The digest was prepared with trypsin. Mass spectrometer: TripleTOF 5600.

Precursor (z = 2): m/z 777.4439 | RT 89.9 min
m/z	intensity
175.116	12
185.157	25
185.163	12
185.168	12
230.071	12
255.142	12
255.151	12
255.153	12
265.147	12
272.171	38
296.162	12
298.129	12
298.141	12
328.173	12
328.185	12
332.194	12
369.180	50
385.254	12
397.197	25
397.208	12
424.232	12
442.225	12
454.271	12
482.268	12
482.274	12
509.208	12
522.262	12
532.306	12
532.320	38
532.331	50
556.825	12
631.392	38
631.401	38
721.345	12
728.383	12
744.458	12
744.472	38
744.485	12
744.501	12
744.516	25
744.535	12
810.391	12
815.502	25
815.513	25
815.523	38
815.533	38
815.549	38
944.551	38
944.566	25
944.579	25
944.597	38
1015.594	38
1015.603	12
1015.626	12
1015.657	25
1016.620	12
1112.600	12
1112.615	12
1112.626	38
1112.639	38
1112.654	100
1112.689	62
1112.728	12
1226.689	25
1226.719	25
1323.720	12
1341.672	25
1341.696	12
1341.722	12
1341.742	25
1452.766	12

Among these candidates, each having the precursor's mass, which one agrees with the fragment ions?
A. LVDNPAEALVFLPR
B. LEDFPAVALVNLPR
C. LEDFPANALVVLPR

Selected: A, LVDNPAEALVFLPR. Matched b and y ions by option: 16 for A, 3 for B and 3 for C.

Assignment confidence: 99%
Fragment ions: y1 +R = 175.12, y2 +P = 272.17, y3 +L = 385.25, y4 +F = 532.32, y5 +V = 631.39, y6 +L = 744.47, y7 +A = 815.51, y8 +E = 944.55, y9 +A = 1015.59, y10 +P = 1112.64, y10 2+ = 556.83, y11 +N = 1226.69, y12 +D = 1341.72, b3 +LVD = 328.19, b4 +N = 442.23, b8 = 810.39, y2-NH3 = 255.14, y12-H2O = 1323.72, b5-NH3 = 522.26, b7-H2O = 721.35, a2 = 185.16